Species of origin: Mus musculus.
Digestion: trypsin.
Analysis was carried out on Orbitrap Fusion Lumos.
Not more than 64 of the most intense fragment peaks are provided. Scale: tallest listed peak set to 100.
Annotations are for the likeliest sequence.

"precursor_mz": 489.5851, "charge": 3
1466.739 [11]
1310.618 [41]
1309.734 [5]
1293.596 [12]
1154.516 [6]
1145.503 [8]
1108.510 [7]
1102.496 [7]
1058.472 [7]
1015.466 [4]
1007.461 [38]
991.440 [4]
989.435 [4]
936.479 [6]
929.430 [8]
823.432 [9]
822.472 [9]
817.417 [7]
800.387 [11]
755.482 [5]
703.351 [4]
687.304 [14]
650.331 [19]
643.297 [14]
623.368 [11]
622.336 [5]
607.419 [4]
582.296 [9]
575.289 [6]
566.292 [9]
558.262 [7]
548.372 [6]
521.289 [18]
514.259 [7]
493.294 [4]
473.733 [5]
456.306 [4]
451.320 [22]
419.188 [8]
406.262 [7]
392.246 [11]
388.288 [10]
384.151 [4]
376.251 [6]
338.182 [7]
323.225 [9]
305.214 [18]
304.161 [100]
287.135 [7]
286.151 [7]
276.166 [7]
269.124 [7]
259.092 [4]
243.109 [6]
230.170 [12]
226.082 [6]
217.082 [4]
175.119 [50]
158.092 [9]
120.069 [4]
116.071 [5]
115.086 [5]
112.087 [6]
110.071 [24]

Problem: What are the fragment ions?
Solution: 112.09 (imm R-NH3); 158.09 (y1-NH3); 175.12 (y1); 259.09 (internal EE); 286.15 (y2-H2O); 287.14 (y2-NH3); 304.16 (y2); 305.21 (whole tag); 392.25 (b1); 419.19 (y3); 473.73 (y7^2); 493.29 (a2); 514.26 (internal LERD); 521.29 (b2); 558.26 (y4-NH3); 575.29 (y4); 582.30 (b7^2); 622.34 (a3); 650.33 (b3); 687.30 (y5-NH3); 800.39 (y6-NH3); 817.42 (y6); 929.43 (y7-NH3); 1058.47 (y8-NH3); 1466.74 (precursor)

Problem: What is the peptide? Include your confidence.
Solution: {"(+304.21)-SEELERDER": "99%"}

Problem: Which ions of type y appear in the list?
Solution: y1, y2, y3, y4, y6 and y7.

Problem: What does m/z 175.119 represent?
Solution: The ion y1 gives the peak at m/z 175.119; it corresponds to the last residue (R), charge 1+.

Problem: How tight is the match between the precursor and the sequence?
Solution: Compared with the calculated m/z (489.5851), the error amounts to +0.1 ppm.